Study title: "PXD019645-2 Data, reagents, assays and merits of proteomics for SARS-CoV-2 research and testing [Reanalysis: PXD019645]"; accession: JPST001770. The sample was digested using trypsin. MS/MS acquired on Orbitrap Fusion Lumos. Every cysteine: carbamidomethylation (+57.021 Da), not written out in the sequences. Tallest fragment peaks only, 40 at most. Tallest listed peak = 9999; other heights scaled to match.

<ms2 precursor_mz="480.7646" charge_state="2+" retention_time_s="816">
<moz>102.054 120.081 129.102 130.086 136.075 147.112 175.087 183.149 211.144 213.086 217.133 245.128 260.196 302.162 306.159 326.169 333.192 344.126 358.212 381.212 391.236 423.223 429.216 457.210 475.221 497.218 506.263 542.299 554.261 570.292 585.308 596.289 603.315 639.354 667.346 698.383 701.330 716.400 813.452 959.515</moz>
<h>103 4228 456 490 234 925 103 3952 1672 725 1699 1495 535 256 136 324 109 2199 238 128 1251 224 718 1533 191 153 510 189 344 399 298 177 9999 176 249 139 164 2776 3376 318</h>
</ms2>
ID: FPLPDMLK
Certainty: 99%
Modified residues: none; Chemical formula: C46H73N9O11S; Error: -0.4 ppm; Explained intensity: 94%; Bonds covered: 7 of 7; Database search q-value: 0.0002; Observed mass: 959.515 Da; Stretches of unproven order: none
Peak annotations: {"y1": 147.112, "y2": 260.196, "y3": 391.236, "y4": 506.263, "y5": 603.315, "y5(2+)": 302.162, "y6": 716.400, "y7": 813.452, "b2": 245.128, "b3": 358.212, "b5": 570.292, "b6": 701.330, "y1-H2O": 129.102, "y1-NH3": 130.086, "y5-H2O": 585.308, "y6-H2O": 698.383, "a2": 217.133, "a5": 542.299, "int PL-CO": 183.149, "int PL": 211.144, "int PD": 213.086, "int LPD": 326.169, "int PDM": 344.126, "int PLPD": 423.223, "int LPDM": 457.210, "int PLPDM": 554.261, "int PLPDML": 667.346, "immonium F": 120.081}